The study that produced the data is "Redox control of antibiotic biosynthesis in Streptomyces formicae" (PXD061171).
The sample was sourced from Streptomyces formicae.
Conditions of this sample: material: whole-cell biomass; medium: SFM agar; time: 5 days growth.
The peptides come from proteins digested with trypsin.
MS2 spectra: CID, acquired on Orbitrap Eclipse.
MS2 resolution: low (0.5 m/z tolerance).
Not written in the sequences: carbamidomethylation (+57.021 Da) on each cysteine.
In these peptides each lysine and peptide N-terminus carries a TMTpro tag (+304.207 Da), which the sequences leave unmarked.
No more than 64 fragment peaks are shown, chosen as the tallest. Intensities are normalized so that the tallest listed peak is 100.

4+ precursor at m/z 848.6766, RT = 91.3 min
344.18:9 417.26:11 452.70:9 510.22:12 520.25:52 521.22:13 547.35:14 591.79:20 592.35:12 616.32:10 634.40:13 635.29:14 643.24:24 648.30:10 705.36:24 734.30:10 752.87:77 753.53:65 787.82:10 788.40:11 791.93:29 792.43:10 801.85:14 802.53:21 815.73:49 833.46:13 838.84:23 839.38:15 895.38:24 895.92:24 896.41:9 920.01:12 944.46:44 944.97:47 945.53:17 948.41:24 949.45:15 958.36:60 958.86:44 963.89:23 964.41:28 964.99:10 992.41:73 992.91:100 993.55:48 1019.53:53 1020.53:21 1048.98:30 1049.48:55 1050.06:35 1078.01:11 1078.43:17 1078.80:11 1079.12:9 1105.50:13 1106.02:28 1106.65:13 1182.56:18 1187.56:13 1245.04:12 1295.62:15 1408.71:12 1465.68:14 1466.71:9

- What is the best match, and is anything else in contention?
  LESAQADYLLGHLGDIGRDDTLVDAGCGR 99%

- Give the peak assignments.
  - 520.25: y5
- 521.22: y5 13C
- 547.35: b2
- 616.32: b3-H2O
- 634.40: b3
- 635.29: y6
- 643.24: y18 3+
- 705.36: b4
- 734.30: y7
- 752.87: y14 2+
- 791.93: y22 3+
- 815.73: b20 3+
- 833.46: b5
- 838.84: y16 2+
- 895.38: y17 2+
- 944.97: b15 2+
- 948.41: y9
- 949.45: y9 13C
- 958.36: b24 3+
- 964.41: y18 2+
- 992.91: y19 2+
- 1019.53: b7
- 1020.53: b7 13C
- 1049.48: y20 2+
- 1106.02: y21 2+
- 1182.56: b8
- 1187.56: y22 2+
- 1245.04: y23 2+
- 1295.62: b9
- 1408.71: b10
- 1465.68: b11
- 1466.71: b11 13C

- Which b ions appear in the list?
  b2, b3, b4, b5, b7, b8, b9, b10, b11, b15, b20 and b24.

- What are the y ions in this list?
  y5, y6, y7, y9, y14, y16, y17, y18, y19, y20, y21, y22 and y23.